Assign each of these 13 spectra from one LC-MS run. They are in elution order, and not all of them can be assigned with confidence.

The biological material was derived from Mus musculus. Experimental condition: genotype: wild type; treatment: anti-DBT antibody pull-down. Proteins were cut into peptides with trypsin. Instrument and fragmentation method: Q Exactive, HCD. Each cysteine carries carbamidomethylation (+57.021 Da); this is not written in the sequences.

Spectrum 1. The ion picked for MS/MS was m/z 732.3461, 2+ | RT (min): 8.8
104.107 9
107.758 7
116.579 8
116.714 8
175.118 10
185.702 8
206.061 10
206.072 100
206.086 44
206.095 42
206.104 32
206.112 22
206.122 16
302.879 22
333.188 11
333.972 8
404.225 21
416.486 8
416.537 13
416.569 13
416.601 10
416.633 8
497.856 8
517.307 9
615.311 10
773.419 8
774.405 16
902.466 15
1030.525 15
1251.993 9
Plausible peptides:
1) ASM(+15.99)QQQQ(+0.98)QLASAR (45%)
2) ASM(+15.99)QQQQQ(+0.98)LASAR (40%)
3) ASM(+15.99)QQQ(+0.98)QQLASAR (15%)
Taxon: Mus musculus
What each peak is for the leading candidate:
y1	175.118
y3	333.188
y4	404.225
y5	517.307
y7	774.405
y8	902.466
y9	1030.525

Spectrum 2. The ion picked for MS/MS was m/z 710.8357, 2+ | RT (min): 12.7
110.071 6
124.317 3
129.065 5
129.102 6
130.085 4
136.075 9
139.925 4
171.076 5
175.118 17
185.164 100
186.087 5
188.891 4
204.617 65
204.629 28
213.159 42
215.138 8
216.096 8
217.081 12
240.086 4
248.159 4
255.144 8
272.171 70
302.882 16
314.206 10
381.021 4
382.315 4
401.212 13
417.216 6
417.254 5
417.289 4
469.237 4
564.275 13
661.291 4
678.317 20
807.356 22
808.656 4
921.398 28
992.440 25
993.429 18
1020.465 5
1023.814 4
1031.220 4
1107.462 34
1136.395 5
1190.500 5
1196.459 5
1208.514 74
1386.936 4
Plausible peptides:
1) VITN(+0.98)ANENYEPR (98%)
Mods: deamidation on N4
Stretches of unproven order: V1-I2
What each peak is:
immonium Y	136.075
y1	175.118
a2	185.164
AN internal	186.087
b2	213.159
IT internal	215.138
TN(+0.98) internal	217.081
y2-NH3	255.144
y2	272.171
b3	314.206
y3	401.212
y4	564.275
y5-NH3	661.291
y5	678.317
y6	807.356
y7	921.398
y8	992.440
b9	1020.465
y9	1107.462
y10-H2O	1190.500
y10	1208.514

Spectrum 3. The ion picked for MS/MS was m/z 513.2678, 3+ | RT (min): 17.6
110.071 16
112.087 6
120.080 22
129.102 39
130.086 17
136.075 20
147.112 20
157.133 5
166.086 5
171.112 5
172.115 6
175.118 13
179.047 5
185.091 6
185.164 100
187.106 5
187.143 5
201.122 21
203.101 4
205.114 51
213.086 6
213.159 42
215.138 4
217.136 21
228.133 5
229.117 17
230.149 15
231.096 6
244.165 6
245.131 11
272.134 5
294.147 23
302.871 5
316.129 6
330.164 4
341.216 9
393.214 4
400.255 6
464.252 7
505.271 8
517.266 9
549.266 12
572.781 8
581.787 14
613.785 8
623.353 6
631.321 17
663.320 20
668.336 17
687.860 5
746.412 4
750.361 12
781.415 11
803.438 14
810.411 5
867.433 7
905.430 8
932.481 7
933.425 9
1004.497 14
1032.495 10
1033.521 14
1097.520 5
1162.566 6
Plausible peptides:
1) VLVETEGPAGVAVM(+15.99)K with a sodium ion in place of a proton (+21.982 Da); the site is not settled (90%)
Taxon: Mus musculus
What each peak is:
y1-H2O	129.102
y1-NH3	130.086
y1	147.112
a2	185.164
b2	213.159
AGV internal	228.133
y2-CH4SO	230.149
y2	294.147
VET internal	330.164
y3	393.214
y4-CH4SO	400.255
y4	464.252
y11-CH4SO²⁺	517.266
y11²⁺	549.266
y12-CH4SO²⁺	581.787
y12²⁺	613.785
y13-CH4SO²⁺	631.321
y13²⁺	663.320
b7	750.361
y10-CH4SO	932.481
y11-CH4SO	1033.521
y11	1097.520
y12-CH4SO	1162.566

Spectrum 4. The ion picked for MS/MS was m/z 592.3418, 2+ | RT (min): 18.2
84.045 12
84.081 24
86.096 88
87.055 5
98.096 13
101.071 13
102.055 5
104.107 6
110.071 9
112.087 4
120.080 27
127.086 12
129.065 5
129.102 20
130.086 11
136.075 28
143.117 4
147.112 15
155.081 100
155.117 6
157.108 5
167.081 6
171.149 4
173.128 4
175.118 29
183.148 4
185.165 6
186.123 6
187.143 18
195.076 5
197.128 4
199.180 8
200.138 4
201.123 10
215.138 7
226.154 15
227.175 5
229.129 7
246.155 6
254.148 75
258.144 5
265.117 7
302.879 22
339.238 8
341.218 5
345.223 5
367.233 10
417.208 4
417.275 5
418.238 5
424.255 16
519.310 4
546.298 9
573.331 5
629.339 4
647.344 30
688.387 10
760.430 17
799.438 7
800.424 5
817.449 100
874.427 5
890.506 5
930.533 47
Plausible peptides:
1) (+26.02)-AGVIGLTQTAAR (90%)
Mods: an acetaldehyde adduct on the N-terminus
Taxon: Mus musculus
Stretches of unproven order: A1-G2, T9-A10
What each peak is:
immonium Q-NH3	84.045
immonium L/I	86.096
immonium Q	101.071
immonium R-NH3	112.087
a2	127.086
b2	155.081
y1-H2O	157.108
y1	175.118
LT-CO internal	187.143
LT-H2O internal	197.128
LT internal	215.138
a3	226.154
y2-NH3	229.129
y2	246.155
b3	254.148
a4	339.238
b4	367.233
y4	418.238
b5	424.255
y5	546.298
y6-H2O	629.339
y6	647.344
y7	760.430
y8-H2O	799.438
y8-NH3	800.424
y8	817.449
y9	930.533

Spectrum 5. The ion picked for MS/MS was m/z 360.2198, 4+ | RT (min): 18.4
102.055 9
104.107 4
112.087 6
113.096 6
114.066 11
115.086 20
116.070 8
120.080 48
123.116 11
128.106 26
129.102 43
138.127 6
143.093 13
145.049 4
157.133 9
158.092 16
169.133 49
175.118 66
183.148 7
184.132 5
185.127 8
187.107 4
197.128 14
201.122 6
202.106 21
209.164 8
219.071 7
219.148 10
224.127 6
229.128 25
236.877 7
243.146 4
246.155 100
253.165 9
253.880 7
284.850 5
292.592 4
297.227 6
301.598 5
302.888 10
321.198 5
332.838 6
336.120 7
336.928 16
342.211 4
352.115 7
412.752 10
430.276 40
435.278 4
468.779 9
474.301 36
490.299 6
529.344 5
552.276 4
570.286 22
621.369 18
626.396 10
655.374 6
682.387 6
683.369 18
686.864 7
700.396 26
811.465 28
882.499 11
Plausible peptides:
1) LREELK(+43.01)PVALAR (30%)
2) (+43.01)-LREELKPVALAR (5%)
What each peak is for the leading candidate:
immonium E	102.055
immonium R-NH3	112.087
y1-NH3	158.092
y1	175.118
y2-NH3	229.128
y2	246.155
b2-NH3	253.165
y3-NH3	342.211
y4	430.276
y5	529.344
y6	626.396

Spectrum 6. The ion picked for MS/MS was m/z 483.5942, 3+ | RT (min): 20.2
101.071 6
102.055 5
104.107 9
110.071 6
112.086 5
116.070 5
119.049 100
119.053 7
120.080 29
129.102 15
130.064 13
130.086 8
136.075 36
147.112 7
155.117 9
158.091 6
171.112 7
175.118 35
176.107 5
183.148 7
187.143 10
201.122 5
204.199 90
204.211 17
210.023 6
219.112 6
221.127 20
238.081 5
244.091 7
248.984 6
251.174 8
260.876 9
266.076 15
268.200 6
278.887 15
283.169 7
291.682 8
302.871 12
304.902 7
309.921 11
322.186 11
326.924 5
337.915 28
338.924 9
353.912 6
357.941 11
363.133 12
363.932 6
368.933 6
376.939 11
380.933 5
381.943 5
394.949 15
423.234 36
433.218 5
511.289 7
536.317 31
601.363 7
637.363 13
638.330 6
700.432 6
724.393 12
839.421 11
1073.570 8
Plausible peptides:
1) (+26.02)-IKNEVDSTLTFR (80%)
What each peak is:
immonium E	102.055
immonium R-NH3	112.086
immonium F	120.080
y1-NH3	158.091
y1	175.118
b2-NH3	251.174
b2	268.200
y2	322.186
y3	423.234
b4	511.289
y4	536.317
y5	637.363
y6	724.393
y7	839.421

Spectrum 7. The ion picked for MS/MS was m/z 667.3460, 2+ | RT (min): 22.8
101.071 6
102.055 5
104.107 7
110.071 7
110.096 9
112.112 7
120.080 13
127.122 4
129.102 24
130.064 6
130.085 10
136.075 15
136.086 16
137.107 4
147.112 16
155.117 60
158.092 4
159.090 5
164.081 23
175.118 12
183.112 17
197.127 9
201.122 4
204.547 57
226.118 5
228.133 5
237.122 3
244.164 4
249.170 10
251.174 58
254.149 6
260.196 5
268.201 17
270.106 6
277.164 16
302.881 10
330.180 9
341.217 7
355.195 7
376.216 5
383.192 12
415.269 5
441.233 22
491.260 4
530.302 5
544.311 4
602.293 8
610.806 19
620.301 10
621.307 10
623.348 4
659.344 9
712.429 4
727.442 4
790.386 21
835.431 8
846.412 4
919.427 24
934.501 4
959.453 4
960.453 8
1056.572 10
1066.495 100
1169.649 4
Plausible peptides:
1) (+26.02)-IKFEMEQNLR (45%)
What each peak is:
immonium Q	101.071
immonium E	102.055
a1	112.112
immonium F	120.080
y1-NH3	158.092
y1	175.118
b2-NH3	251.174
b2	268.201
y5²⁺	330.180
b3	415.269
y4	530.302
b4	544.311
y5	659.344
y6	790.386
y7	919.427
y8	1066.495

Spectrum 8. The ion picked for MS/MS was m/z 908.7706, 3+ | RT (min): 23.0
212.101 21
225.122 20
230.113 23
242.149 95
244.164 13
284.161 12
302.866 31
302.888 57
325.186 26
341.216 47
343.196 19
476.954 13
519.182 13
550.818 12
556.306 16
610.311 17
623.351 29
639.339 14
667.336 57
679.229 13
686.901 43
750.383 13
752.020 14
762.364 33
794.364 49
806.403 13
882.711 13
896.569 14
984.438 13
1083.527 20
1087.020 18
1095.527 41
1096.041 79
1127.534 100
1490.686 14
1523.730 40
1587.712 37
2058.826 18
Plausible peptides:
1) LQTQPPSLSGQPPM(+15.99)YSGTLDCFRK (30%)
2) LQTQPPSLSGQPP(+15.99)MYSGTLDCFRK (5%)
What each peak is for the leading candidate:
b2-NH3	225.122
b2	242.149
b3-H2O	325.186
b3	343.196
y4	610.311
y13-CH4SO²⁺	762.364
y13²⁺	794.364
y9	1083.527
y20-CH4SO²⁺	1095.527
y20²⁺	1127.534
y12	1490.686
y13-CH4SO	1523.730
y13	1587.712

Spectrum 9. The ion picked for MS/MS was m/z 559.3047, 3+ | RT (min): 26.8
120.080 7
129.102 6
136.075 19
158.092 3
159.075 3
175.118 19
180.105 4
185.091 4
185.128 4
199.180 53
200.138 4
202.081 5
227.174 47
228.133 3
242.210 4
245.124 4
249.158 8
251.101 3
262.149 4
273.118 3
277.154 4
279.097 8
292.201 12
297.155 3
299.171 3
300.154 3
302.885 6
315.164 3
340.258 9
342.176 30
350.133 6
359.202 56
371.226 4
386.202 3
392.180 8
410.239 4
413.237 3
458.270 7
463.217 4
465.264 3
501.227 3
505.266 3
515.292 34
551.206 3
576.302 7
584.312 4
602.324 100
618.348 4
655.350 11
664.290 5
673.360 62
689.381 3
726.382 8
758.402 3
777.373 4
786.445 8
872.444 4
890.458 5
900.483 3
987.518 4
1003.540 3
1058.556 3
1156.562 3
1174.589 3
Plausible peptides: no reliable match

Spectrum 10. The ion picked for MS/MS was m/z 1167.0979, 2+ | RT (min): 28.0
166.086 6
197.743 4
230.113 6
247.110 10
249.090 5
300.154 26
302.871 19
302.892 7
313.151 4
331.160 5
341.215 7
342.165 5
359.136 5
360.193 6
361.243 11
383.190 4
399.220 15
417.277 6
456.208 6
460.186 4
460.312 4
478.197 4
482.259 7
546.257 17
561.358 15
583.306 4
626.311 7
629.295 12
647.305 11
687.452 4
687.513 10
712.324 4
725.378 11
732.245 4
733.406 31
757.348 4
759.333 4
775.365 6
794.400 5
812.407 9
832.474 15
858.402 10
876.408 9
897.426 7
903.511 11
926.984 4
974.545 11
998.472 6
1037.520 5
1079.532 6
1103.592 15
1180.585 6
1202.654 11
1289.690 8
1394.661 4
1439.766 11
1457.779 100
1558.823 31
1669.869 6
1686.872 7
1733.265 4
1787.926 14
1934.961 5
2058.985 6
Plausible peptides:
1) ADIVM(+15.99)TQTPASVSEP(+15.99)VGGTVTIK (45%)
What each peak is:
TQ internal	230.113
VM(+15.99) internal	247.110
M(+15.99)T internal	249.090
b3	300.154
TQT-H2O internal	313.151
TQT internal	331.160
EP(+15.99)V internal	342.165
IVM(+15.99) internal	360.193
y3	361.243
b4	399.220
y4	460.312
M(+15.99)TQT internal	478.197
b5-CH4SO	482.259
b5	546.257
y5	561.358
b6-CH4SO	583.306
b6-H2O	629.295
b6	647.305
b7-H2O	757.348
b7	775.365
b8-CH4SO	812.407
b8-H2O	858.402
b8	876.408
y11	1103.592
y12	1202.654
y13	1289.690
y15-H2O	1439.766
y15	1457.779
y16	1558.823
y17-NH3	1669.869
y17	1686.872
y18	1787.926
y19	1934.961

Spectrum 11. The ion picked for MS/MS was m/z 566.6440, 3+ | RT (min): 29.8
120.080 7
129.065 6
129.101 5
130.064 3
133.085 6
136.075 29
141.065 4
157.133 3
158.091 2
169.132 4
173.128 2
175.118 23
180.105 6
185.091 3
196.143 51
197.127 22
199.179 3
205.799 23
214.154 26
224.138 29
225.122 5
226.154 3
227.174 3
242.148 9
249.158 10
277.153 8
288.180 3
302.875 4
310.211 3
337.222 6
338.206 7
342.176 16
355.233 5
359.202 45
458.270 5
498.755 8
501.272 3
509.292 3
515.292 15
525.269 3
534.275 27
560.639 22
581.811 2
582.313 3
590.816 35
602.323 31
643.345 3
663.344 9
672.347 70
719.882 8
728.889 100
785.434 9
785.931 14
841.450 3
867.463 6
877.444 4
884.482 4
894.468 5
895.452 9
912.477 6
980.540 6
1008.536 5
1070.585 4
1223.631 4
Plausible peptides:
1) QLLDAQLQQN(+0.98)KELR (45%)
2) QLLDAQLQ(+0.98)QNKELR (15%)
3) QLLDAQLQQ(+0.98)NKELR (10%)
What each peak is for the leading candidate:
y1-NH3	158.091
y1	175.118
LL-CO internal	199.179
a2	214.154
b2-H2O	224.138
b2-NH3	225.122
LL internal	227.174
b2	242.148
b3-H2O	337.222
b3-NH3	338.206
b3	355.233
y8²⁺	515.292
prec-H2O³⁺	560.639
y5-NH3	643.345
y11-H2O²⁺	663.344
y11²⁺	672.347
y12-H2O²⁺	719.882
y12²⁺	728.889
y13²⁺	785.434
y13²⁺ iso1	785.931

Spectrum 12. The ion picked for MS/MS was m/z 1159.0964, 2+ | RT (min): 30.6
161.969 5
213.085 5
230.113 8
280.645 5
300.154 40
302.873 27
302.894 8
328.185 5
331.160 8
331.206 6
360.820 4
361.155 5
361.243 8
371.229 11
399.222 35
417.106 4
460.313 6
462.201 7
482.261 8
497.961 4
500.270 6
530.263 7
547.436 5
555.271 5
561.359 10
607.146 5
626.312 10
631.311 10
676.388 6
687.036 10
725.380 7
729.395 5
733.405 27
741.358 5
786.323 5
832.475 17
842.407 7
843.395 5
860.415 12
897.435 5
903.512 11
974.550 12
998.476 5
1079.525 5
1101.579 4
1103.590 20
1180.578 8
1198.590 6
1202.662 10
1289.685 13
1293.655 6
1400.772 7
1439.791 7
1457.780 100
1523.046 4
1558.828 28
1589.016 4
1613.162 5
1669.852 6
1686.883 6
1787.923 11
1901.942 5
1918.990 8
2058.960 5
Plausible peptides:
1) ADIVMTQTPASVSEP(+15.99)VGGTVTIK (70%)
What each peak is:
TQ internal	230.113
b3	300.154
DIV internal	328.185
TQT internal	331.160
MTQ internal	361.155
y3	361.243
a4	371.229
b4	399.222
y4	460.313
MTQT internal	462.201
b5	530.263
y5	561.359
b6	631.311
y15²⁺	729.395
b7-H2O	741.358
b8-H2O	842.407
b8-NH3	843.395
b8	860.415
y11	1103.590
y12	1202.662
y13	1289.685
y15	1457.780
y16	1558.828
y17-NH3	1669.852
y17	1686.883
y18	1787.923
y19-NH3	1901.942
y19	1918.990

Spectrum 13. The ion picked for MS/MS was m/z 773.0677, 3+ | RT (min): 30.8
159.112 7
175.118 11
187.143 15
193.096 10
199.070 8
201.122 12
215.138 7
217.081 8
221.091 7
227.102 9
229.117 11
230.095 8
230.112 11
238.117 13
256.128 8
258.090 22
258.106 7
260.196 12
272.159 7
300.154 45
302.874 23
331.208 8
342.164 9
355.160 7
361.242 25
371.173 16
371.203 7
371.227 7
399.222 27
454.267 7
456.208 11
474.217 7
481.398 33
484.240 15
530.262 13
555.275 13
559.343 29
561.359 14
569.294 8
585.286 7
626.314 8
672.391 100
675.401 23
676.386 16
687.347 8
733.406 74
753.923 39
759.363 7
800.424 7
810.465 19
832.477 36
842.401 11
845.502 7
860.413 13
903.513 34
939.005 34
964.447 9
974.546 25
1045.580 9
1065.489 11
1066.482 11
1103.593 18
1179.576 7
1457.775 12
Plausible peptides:
1) ADIVMTQTPASVSEP(+15.99)VGGTVTIK (35%)
What each peak is:
PAS-H2O internal	238.117
PAS internal	256.128
y2	260.196
a3	272.159
b3	300.154
EP(+15.99)V internal	342.164
y3	361.242
a4	371.227
b4	399.222
b5	530.262
y5	561.359
y7	675.401
b7	759.363
b8-H2O	842.401
b8	860.413
y11	1103.593
y15	1457.775